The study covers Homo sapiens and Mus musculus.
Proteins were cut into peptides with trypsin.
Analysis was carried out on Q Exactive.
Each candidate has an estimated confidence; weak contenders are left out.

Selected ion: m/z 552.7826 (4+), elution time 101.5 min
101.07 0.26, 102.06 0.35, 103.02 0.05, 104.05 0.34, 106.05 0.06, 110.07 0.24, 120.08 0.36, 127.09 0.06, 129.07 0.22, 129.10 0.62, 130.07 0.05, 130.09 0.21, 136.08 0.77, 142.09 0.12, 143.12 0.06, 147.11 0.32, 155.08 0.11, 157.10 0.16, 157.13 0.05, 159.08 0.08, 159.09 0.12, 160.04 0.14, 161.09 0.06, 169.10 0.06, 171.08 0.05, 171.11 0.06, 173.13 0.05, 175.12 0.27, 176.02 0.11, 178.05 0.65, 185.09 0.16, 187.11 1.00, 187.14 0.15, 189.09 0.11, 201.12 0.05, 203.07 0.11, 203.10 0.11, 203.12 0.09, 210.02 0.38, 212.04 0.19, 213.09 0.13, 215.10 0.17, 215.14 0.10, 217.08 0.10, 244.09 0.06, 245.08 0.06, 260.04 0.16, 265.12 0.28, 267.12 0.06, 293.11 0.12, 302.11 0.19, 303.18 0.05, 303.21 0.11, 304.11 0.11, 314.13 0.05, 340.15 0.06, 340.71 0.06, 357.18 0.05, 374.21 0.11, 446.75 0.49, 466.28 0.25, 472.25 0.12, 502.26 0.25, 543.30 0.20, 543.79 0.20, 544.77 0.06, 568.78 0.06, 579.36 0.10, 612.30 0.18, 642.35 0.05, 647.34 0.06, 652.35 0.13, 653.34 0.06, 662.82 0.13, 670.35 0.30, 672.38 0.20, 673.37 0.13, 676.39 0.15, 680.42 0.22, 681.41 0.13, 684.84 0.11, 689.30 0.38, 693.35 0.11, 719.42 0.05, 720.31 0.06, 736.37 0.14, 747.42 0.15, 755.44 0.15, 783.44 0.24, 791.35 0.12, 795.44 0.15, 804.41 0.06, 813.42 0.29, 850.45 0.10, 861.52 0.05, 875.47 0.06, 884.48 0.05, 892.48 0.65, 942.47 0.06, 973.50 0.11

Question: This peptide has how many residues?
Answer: 19 residues long.

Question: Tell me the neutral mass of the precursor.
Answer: 2207.101 Da [(m/z − 1.00728) × 4].

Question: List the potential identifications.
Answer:
* DVTRPTITTSDEPDTLYKR (high)

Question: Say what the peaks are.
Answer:
187.11 a2
136.08 Y immonium
892.48 y7
446.75 y7²⁺
102.06 E immonium
670.35 b6
175.12 y1
502.26 y8-H2O²⁺
466.28 y3
783.44 b7
680.42 y5
612.30 y10²⁺
215.10 b2
795.44 y6
755.44 a7
662.82 y11²⁺
652.35 b6-H2O
472.25 b4
304.11 internal TSD
303.21 y2
579.36 y4
568.78 y9²⁺
875.47 y7-NH3
340.71 y5²⁺
314.13 internal PDT
642.35 a6
884.48 b8

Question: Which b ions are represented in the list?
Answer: b2, b4, b6, b7 and b8.

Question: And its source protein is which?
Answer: Small ribosomal subunit protein uS10m (Mrps10, Q80ZK0, Mus musculus), residues 16 to 34.

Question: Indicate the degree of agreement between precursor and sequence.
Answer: Theoretical m/z 552.7840; mass error -2.6 ppm.